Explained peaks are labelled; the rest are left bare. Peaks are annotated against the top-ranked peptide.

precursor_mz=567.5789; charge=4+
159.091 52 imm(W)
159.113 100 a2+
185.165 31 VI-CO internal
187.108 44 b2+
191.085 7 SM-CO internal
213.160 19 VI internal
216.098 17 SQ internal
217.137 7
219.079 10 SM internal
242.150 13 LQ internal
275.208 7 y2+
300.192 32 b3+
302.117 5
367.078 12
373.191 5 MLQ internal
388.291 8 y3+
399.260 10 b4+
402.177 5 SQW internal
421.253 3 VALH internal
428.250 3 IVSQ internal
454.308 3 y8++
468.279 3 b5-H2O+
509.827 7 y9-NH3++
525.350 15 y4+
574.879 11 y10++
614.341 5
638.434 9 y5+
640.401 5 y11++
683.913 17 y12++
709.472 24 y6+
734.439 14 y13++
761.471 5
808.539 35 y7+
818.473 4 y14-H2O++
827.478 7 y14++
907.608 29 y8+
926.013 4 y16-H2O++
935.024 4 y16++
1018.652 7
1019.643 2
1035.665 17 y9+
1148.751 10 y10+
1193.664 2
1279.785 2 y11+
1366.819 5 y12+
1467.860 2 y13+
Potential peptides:
* SVIVSQWTSMLQVVALHLKK (almost certain, 99%)
Formula: C104H175N27O27S; Calculated mass: 2266.2871 Da; Precursor error: -0.3 ppm; Intensity explained: 93%; Cleavages seen: 16 of 19; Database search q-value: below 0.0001; Protein match: Transcription termination factor 2 (Ttf2, Q5NC05); Protein positions: 988-1007

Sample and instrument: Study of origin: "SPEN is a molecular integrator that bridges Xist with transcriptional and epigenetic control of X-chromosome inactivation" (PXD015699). Sample source (organism): Mus musculus. Experimental condition: material: nuclear extract; extract: GFP-trap immunoprecipitate. Cleavage enzyme: trypsin. The measurements used Q Exactive HF-X as the mass spectrometer and HCD for fragmentation.